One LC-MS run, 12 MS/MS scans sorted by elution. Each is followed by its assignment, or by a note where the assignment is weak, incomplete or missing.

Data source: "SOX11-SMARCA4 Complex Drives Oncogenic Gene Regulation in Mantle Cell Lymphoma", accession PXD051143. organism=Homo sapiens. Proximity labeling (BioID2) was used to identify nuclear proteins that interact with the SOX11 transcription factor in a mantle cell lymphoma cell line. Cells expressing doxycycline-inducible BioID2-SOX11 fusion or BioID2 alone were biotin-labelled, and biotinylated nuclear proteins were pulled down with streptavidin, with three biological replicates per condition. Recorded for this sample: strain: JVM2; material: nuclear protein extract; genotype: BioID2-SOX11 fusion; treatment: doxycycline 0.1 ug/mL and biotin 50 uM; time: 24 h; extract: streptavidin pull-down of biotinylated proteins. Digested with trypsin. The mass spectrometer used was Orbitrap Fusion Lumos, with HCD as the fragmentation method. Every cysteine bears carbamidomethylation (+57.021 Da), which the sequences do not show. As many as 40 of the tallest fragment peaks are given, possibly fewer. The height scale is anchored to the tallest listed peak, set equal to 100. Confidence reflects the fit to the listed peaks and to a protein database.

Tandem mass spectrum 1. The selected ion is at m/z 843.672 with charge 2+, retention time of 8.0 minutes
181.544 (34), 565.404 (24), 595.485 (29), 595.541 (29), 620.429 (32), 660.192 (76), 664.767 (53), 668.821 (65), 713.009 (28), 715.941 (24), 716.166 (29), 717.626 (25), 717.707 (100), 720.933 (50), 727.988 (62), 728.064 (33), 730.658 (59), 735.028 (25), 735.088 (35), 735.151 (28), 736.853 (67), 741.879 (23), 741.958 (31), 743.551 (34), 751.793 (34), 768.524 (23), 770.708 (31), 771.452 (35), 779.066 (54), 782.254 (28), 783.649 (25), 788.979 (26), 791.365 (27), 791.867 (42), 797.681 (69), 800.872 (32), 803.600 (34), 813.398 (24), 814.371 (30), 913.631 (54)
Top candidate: unknown

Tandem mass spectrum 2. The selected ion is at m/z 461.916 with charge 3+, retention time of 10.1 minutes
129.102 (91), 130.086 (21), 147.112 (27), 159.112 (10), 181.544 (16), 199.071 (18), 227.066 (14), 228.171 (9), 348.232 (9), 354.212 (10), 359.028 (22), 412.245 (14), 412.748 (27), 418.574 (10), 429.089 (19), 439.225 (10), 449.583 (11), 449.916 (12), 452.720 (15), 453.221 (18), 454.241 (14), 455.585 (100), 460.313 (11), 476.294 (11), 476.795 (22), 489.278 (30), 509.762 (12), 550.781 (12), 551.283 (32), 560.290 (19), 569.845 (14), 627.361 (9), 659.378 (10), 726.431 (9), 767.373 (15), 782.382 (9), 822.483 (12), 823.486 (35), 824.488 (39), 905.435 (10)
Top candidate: VVSHSGSAGLSQVR (prob. 0.60)
Peak assignments:
439.225	b10-H2O^2+
489.278	y4
659.378	y6
782.382	b9

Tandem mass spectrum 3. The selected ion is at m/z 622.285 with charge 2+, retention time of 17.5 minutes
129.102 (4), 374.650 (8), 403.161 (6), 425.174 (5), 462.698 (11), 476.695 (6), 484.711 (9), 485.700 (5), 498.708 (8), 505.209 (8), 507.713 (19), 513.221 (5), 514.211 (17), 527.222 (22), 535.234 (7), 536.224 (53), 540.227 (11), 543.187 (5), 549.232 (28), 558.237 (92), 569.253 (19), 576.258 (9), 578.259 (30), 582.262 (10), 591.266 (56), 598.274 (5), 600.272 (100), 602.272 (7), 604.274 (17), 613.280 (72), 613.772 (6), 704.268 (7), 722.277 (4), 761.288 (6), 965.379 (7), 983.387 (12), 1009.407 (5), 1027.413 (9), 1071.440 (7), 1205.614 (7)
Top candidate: no confident match

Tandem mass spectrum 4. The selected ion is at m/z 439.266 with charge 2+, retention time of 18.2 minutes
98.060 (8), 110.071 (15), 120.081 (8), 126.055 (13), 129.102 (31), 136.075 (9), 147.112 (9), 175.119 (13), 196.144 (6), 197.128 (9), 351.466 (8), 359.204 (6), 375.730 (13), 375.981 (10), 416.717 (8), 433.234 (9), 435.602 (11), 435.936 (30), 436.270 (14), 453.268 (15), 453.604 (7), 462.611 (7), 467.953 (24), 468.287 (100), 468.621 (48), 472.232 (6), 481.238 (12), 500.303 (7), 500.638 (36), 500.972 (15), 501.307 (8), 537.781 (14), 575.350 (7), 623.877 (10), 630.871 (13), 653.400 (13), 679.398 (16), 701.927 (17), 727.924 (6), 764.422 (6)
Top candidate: KGGILFSR (prob. 0.35)
Peak assignments:
120.081	Imm-F
175.119	y1

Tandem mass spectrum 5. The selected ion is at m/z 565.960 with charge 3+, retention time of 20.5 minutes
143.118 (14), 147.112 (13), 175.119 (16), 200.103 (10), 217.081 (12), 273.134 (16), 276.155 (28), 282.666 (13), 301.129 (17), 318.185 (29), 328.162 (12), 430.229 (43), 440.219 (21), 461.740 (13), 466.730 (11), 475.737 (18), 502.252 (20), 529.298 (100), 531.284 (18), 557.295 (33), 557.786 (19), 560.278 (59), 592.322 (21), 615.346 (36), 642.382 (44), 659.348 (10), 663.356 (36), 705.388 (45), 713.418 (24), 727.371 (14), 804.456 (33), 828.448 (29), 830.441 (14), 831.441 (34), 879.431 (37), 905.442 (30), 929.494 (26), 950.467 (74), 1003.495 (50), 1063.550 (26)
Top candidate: unknown

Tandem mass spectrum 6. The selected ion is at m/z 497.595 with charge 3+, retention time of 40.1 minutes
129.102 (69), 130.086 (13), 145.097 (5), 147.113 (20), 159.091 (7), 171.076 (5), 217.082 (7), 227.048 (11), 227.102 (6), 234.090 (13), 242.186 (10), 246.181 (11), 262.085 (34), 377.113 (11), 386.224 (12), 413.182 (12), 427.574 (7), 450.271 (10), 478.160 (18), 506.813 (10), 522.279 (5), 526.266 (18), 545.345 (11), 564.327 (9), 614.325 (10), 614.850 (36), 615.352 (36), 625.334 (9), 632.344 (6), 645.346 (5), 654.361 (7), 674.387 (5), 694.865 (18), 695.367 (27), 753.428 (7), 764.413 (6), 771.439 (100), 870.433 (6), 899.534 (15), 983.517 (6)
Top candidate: none found
Some peaks fit a peptide that may have been co-isolated: TCTDIKPEWLVK/3 at m/z 497.26, with y1 147.113, y2 246.181, b2 262.085, b4 478.160, y4 545.345, y5 674.387, y6 771.439, y7 899.534

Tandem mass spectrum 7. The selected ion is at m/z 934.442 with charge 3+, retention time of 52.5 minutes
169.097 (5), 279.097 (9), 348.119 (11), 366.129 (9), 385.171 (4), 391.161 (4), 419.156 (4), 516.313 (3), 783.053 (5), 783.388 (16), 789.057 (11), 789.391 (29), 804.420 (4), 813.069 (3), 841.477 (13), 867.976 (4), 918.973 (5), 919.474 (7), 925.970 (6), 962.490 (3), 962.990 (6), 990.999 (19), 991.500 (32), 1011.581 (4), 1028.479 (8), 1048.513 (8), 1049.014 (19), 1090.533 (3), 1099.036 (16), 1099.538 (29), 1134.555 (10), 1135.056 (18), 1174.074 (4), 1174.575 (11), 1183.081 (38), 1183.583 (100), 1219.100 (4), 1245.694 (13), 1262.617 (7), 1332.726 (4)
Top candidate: unassigned
Some peaks fit a peptide that may have been co-isolated: GTSYQSPHGIPIDLLDR/2 at m/z 934.98, with y4 516.313, y7 841.477, y9 1011.581, b10 1028.479, y11 1245.694, y12 1332.726

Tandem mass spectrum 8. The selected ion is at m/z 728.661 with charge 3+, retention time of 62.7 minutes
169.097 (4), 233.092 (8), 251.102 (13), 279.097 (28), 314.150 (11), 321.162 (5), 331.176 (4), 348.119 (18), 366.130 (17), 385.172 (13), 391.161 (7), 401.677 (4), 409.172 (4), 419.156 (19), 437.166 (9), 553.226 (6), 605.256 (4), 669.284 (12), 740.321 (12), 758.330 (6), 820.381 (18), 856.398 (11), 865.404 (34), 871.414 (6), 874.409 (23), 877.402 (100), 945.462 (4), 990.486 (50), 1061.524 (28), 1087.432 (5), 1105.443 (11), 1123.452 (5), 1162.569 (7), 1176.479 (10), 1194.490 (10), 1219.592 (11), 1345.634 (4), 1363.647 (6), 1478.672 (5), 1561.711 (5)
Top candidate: not identified

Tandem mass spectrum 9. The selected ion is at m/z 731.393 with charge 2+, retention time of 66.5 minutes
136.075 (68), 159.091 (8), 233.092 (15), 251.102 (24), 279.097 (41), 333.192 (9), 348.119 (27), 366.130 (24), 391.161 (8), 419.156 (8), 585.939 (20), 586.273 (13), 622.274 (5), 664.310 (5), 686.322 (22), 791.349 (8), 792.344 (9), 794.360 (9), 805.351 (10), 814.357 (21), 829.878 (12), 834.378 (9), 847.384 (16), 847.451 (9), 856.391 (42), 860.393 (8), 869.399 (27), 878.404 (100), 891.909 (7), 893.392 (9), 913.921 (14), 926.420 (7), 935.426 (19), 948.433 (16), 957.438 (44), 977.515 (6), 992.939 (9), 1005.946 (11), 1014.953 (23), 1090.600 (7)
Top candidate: no reliable match

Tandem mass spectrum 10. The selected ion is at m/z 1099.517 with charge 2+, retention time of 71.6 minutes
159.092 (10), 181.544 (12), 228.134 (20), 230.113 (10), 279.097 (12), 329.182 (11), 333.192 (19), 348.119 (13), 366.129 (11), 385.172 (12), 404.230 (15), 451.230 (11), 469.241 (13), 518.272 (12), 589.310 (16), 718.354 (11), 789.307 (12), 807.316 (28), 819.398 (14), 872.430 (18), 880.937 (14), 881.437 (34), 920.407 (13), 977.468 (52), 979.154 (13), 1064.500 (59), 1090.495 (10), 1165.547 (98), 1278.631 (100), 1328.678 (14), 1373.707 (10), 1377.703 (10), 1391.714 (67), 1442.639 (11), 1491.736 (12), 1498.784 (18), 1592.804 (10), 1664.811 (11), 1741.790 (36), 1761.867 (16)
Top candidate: SQDQM(+15.99)TEDLSLFLGNNTIR (prob. 0.50); alternatively GIPHRFAGHESYQNM(+15.99)GPQR (prob. 0.05)
Peak assignments for the leading candidate:
1592.804	y14

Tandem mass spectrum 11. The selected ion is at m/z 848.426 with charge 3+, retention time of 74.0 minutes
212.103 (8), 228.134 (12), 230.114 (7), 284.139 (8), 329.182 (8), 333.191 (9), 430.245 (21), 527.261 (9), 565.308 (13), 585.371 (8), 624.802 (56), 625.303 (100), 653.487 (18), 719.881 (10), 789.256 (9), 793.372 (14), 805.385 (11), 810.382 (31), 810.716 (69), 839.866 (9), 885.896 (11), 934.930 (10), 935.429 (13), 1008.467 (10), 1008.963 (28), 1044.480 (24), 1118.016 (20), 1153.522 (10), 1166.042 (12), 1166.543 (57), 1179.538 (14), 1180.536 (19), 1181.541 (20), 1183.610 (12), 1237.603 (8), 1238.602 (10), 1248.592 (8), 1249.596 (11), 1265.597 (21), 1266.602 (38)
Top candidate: no confident match

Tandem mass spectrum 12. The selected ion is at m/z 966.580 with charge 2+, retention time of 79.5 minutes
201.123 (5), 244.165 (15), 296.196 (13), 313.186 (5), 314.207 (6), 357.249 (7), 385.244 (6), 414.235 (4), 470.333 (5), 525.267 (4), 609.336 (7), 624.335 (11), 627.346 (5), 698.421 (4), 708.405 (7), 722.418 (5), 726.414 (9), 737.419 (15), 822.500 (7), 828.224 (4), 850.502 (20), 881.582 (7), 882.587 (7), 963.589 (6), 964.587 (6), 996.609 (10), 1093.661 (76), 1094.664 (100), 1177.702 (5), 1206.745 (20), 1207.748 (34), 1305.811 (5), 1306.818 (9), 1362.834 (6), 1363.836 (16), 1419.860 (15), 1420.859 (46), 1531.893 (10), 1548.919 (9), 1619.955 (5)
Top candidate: none found